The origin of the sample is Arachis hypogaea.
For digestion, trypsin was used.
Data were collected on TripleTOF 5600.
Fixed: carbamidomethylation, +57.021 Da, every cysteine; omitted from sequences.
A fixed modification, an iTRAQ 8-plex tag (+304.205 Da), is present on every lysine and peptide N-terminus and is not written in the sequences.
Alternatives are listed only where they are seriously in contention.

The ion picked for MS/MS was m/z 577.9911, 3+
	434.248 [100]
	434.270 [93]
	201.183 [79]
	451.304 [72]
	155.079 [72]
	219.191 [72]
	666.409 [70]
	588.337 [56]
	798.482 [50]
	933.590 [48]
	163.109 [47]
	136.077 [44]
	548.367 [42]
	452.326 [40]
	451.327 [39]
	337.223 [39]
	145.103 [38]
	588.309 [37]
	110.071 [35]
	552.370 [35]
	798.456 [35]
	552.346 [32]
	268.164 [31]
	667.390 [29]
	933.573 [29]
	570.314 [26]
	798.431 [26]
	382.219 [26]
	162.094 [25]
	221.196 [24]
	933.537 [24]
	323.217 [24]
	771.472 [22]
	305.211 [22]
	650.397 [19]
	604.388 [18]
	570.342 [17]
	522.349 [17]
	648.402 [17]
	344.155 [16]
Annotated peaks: y1 +K at 451.327, y2 +T at 552.370, y3 +N at 666.409, y6 +PGI at 933.573, b1 +E at 434.248, b3 +PG at 588.337, b5 +PL at 798.456, y2-17^2 at 268.164, y3-18 at 648.402, b3-18 at 570.314, b4-18 at 667.390, cleaved tag at 305.211
Best match: EPGPLPGINTK at M+1
Chance of being right: 0.85
Other candidates: something else (prob. 0.15)
Theoretical neutral mass: 1730.0188 Da
Intensity explained: 31%
Measured neutral mass: 1730.951 Da (M+1 peak)
Order not shown by the fragments: P2-G3, P4-L5, P6-I8